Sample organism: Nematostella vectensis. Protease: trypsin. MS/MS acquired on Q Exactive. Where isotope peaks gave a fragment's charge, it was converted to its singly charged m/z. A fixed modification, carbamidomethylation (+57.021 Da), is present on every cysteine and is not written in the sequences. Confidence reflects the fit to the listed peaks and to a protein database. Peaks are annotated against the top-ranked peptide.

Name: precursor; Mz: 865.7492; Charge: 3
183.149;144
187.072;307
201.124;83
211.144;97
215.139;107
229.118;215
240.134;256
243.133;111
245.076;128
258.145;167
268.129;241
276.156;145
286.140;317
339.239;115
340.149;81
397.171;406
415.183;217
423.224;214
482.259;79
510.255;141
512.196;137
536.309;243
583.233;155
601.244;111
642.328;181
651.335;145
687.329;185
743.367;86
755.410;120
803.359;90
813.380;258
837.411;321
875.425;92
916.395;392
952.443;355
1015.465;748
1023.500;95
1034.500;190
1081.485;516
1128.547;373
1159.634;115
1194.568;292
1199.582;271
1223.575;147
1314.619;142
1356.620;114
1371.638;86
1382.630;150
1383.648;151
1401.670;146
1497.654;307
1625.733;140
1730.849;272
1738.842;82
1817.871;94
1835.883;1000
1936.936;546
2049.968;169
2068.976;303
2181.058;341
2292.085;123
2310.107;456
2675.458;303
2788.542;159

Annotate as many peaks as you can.
276.16 = y2 +EK | 423.22 = y3 +F | 536.31 = y4 +L | 651.34 = y5 +D | 837.41 = y6 +W | 952.44 = y7 +D | 1081.49 = y8 +E | 1194.57 = y9 +I | 1382.63 = y11 +GM | 1497.65 = y12 +D | 813.38 = y13 2+ +K | 1738.84 = y14 +I | 1835.88 = y15 +P | 1936.94 = y16 +T | 1034.50 = y17 2+ +M | 2181.06 = y18 +I | 2310.11 = y19 +E | 187.07 = b2 +EG | 286.14 = b3 +V | 415.18 = b4 +E | 1401.67 = b13 | 1817.87 = y15-H2O | 2049.97 = y17-H2O | 2292.09 = y19-H2O | 268.13 = b3-H2O | 397.17 = b4-H2O | 510.26 = b5-H2O | 258.15 = a3 | 183.15 = PI-CO internal | 201.12 = VE-CO internal | 211.14 = PI internal | 215.14 = EI-CO internal | 229.12 = VE internal | 243.13 = EI internal | 245.08 = ED internal | 339.24 = PIK internal | 642.33 = PIKDGM internal

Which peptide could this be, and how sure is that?
  EGVEIMTPIKDGMIEDWDLFEK [confident]

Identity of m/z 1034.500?
Identity of m/z 1034.500: y17 2+ - the last 17 residues (MTPIKDGMIEDWDLFEK), charge 2+.

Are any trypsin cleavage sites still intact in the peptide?
The sequence shows 1: after K10.

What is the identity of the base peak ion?
What appears at m/z 1835.883 is y15, namely the last 15 residues (PIKDGMIEDWDLFEK), charge 1+.

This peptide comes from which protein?
Actin-like protein 6A (NEMVEDRAFT_v1g157748, A7REX7), residues 84 to 105.